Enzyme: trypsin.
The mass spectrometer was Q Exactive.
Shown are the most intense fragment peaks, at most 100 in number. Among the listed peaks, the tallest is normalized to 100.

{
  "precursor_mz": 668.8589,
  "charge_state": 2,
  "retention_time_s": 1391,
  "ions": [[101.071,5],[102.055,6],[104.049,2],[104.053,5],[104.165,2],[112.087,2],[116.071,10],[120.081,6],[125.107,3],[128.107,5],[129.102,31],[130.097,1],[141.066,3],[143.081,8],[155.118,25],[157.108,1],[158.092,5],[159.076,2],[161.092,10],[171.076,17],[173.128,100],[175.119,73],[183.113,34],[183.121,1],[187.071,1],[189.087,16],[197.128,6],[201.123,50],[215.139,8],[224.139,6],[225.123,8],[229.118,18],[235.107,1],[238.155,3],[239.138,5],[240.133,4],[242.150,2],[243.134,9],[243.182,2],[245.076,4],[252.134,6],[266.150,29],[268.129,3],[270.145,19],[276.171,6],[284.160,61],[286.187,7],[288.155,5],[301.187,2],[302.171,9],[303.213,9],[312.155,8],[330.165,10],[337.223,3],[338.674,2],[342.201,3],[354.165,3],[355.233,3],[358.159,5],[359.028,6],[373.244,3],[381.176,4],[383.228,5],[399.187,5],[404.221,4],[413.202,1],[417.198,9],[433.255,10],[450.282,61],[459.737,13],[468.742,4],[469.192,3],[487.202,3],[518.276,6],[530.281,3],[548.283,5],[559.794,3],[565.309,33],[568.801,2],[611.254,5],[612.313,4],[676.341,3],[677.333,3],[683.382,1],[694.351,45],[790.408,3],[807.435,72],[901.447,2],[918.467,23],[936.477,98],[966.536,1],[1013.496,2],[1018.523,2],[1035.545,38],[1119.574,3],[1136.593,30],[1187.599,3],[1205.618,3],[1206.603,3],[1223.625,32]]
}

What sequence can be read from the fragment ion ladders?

The precursor m/z of 668.8589 at charge 2+ translates to a neutral mass of 1335.703 Da.

Starting from water plus a proton (19.018), the y series reads from the C-terminus:
y1 175.119: +156.101 = R
y2 303.213: +128.094 = K
y3 450.282: +147.069 = F
y4 565.309: +115.027 = D
y5 694.351: +129.042 = E
y6 807.435: +113.084 = L/I
y7 936.477: +129.042 = E
y8 1035.545: +99.068 = V
y9 1136.593: +101.048 = T
y10 1223.625: +87.032 = S
Last y ion to whole peptide (MH+): 113.09 = L/I

b fragments, read from the N-terminus, starting with one proton (1.007):
b2 201.123: +200.116 = a gap that fits L/I + S, or T + V (order open)
b3 302.171: +101.048 = T
b5 530.281: +228.110 = a gap that fits D + L/I, or E + V, or M + P (order open)

Record: peptide ISTVELEDFKR, matched; mass 1335.703 Da, calculated. These steps cannot tell L from I.

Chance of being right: 99%
Identified fragments: [(102.06, "imm E"), (112.09, "imm R-NH3"), (120.08, "imm F"), (157.11, "y1-H2O"), (158.09, "y1-NH3"), (161.09, "int ST-CO"), (171.08, "int ST-H2O"), (173.13, "a2"), (175.12, "y1"), (183.11, "b2-H2O"), (189.09, "int ST"), (201.12, "b2"), (215.14, "int EL-CO"), (225.12, "int EL-H2O"), (229.12, "int VE"), (243.13, "int EL"), (245.08, "int ED"), (270.15, "int STV-H2O"), (276.17, "int FK"), (284.16, "b3-H2O"), (286.19, "y2-NH3"), (288.16, "int STV"), (302.17, "b3"), (303.21, "y2"), (312.16, "int TVE-H2O"), (330.17, "int TVE"), (338.67, "y5-H2O 2+"), (342.20, "int VEL"), (358.16, "int LED"), (383.23, "b4-H2O"), (404.22, "y6 2+"), (417.20, "int STVE"), (433.26, "y3-NH3"), (450.28, "y3"), (459.74, "y7-H2O 2+"), (468.74, "y7 2+"), (487.20, "int ELED"), (518.28, "y8 2+"), (530.28, "b5"), (548.28, "y4-NH3"), (559.79, "y9-H2O 2+"), (565.31, "y4"), (568.80, "y9 2+"), (612.31, "y10 2+"), (676.34, "y5-H2O"), (694.35, "y5"), (790.41, "y6-NH3"), (807.44, "y6"), (918.47, "y7-H2O"), (936.48, "y7"), (1018.52, "y8-NH3"), (1035.55, "y8"), (1119.57, "y9-NH3"), (1136.59, "y9"), (1205.62, "y10-H2O"), (1206.60, "y10-NH3"), (1223.63, "y10")]